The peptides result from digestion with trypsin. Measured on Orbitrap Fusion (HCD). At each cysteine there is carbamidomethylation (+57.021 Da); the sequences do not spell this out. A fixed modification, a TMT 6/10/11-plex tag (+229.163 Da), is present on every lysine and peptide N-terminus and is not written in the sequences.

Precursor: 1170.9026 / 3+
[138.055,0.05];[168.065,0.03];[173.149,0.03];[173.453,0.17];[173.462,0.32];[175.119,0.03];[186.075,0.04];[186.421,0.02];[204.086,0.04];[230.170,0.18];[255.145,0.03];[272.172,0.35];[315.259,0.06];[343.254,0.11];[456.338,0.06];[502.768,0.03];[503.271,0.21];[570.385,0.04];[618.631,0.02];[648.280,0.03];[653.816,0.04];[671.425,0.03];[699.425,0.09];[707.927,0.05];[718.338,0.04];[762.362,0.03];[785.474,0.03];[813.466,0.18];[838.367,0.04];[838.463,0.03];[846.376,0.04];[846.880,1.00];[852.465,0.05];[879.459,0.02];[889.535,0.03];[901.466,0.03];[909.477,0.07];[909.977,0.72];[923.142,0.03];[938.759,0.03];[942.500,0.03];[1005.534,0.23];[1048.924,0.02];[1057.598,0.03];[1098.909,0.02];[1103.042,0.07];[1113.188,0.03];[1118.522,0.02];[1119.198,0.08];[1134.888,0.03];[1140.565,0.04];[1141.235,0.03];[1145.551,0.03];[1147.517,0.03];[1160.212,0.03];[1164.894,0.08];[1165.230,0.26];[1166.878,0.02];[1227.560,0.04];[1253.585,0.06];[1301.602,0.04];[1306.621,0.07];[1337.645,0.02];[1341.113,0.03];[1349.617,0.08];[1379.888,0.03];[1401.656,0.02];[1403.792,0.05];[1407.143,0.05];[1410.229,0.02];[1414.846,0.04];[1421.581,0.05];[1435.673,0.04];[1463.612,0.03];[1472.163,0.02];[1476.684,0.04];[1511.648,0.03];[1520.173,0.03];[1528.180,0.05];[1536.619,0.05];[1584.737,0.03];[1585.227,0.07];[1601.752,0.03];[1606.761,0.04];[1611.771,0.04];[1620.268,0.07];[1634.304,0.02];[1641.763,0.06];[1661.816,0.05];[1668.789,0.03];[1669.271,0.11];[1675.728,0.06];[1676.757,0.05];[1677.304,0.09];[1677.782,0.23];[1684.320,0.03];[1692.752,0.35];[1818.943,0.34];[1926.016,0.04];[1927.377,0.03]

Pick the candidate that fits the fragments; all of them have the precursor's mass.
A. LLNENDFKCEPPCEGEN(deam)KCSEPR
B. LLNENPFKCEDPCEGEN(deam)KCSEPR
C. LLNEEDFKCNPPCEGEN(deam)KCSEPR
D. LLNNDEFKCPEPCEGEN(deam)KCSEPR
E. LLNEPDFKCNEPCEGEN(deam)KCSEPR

B, that is, LLNENPFKCEDPCEGEN(deam)KCSEPR. Match counts for b and y ions: 25 for A, 31 for B, 23 for C, 22 for D and 23 for E.

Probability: 99%
Peak labels: 175.12 y1+, 272.17 y2+, 648.28 y5+, 1005.53 y6+, 503.27 y6++, 1306.62 y9+, 653.82 y9++, 1435.67 y10+, 718.34 y10++, 1692.75 y12+, 846.88 y12++, 1048.92 y15++, 1227.56 y16++, 1349.62 y18++, 1528.18 y21++, 1584.74 y22++, 343.25 b1+, 456.34 b2+, 570.39 b3+, 699.43 b4+, 813.47 b5+, 1057.60 b7+, 1414.85 b8+, 707.93 b8++, 852.47 b10++, 1818.94 b11+, 909.98 b11++, 1103.04 b14++, 1253.59 b17++, 1620.27 b21++, 1668.79 b22++, 255.15 y2-NH3+, 1675.73 y12-NH3+, 838.37 y12-NH3++, 1341.11 y18-NH3++, 901.47 b11-NH3++, 315.26 a1+, 671.43 a4+, 785.47 a5+, 1164.89 parent-H2O+++, 1165.23 parent-NH3+++, 762.36 int(KCED), 230.17 whole tag, 1585.23 y22++ M+1